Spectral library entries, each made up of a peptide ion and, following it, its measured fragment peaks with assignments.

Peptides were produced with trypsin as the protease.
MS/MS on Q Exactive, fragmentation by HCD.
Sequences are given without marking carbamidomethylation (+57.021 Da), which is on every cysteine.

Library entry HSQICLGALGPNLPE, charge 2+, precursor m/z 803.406
120.08 417
129.10 119
136.08 83
143.12 61
147.11 59
148.06 65 y1
173.13 53
175.12 156
185.16 61
189.09 67
200.14 109
201.12 73
211.11 56
212.10 119
214.12 53
216.11 51
221.13 59
228.13 359
245.11 999 y2
249.12 65
269.12 110 int GPN
288.20 83
318.14 102
325.19 75 int PNL
341.22 163
354.21 75
358.20 51 y3
372.19 79
382.21 151 int LGPN
406.12 50
415.22 54
466.24 51 b4
495.29 58
520.27 101
589.37 56
619.34 49
626.30 65
672.34 56 b13-H2O++
681.35 190 b13++
694.35 115
699.85 51
733.37 53
739.36 123 b6
759.88 54
760.38 65
793.43 51
796.38 56 b7
867.41 209 b8
980.50 342 b9
1037.52 180 b10
1054.55 52
1055.56 80
1110.55 62
1118.55 68
1119.55 145
1166.57 195
1167.58 234
1248.62 111 b12
1265.64 70
1268.62 104
1269.62 140
1333.71 71 a13
1361.70 312 b13
1378.73 63
Posterior probability: 0.99

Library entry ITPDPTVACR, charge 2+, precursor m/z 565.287
84.05 42
84.08 25
86.10 351 imm(L/I)
96.78 70
101.07 44
102.06 46
120.08 14
129.10 105
142.12 108
155.08 44
157.13 15
158.09 14 y1-NH3
169.13 20
171.11 46 int VA
173.09 113
173.13 15 int TV-CO
175.12 76 y1
181.10 13 int TP-H2O
183.11 15 int TV-H2O
185.09 216 int PD-CO
187.14 315 a2
191.10 15
199.11 50 int TP
200.14 42
201.09 118
201.12 14 int TV
213.09 497 int PD
215.14 278 b2
228.13 17
242.15 13
246.16 17
314.13 19 int TPD
316.11 18
335.15 15 y2
343.18 13 y6-H2O++
352.18 608 y6++
359.24 13
385.13 14
406.19 104 y3
409.69 46 y7++
430.27 84
449.21 53 y8-H2O++
458.22 411 y8++
505.25 78 y4
508.74 54 y9++
529.34 110
556.28 14 precursor-H2O++
556.79 49
580.36 16
600.38 117
606.30 79 y5
686.33 16 y6-NH3
701.43 50
703.35 999 y6
725.82 14
798.45 13
815.47 43
818.38 88 y7
859.44 14
873.48 43
902.46 13
903.40 16
915.43 358 y8
930.50 117
Posterior probability: 0.99

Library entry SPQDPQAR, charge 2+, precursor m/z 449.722
63.42 305
70.07 618 imm(P)
72.08 203
74.06 121
84.04 243 imm(Q-NH3)
84.08 192
86.10 376
96.77 160
101.07 522 imm(Q)
102.06 87
110.07 32
129.07 38
129.10 441
130.09 76
136.08 211
143.12 259
147.11 188
155.08 113
157.10 512 a2
157.11 38 y1-H2O
157.13 32
158.09 43 y1-NH3
159.08 38
167.08 45 b2-H2O
172.11 36 int QA-CO
175.12 555 y1
182.09 50
183.08 43
185.09 325 b2
200.10 113 int QA
204.13 43
213.09 32 int DP
226.12 177 int PQ
230.11 39
236.14 114 y4++
240.13 32
276.17 78
295.14 91 b3-H2O
311.13 79
313.15 35 b3
341.15 126 int PQD
348.68 89 y6-H2O++
350.19 195
359.20 347
381.18 188
389.67 52
397.70 101 y7-NH3++
406.21 627 y7++
428.18 131 b4
431.22 84
432.21 129
440.22 90
440.72 203 precursor-H2O++
471.27 999 y4
471.33 42
571.28 179
572.29 35
586.29 284 y5
619.31 33
671.32 52
697.33 76 y6-NH3
699.34 39
714.35 273 y6
728.35 99
Posterior probability: 0.98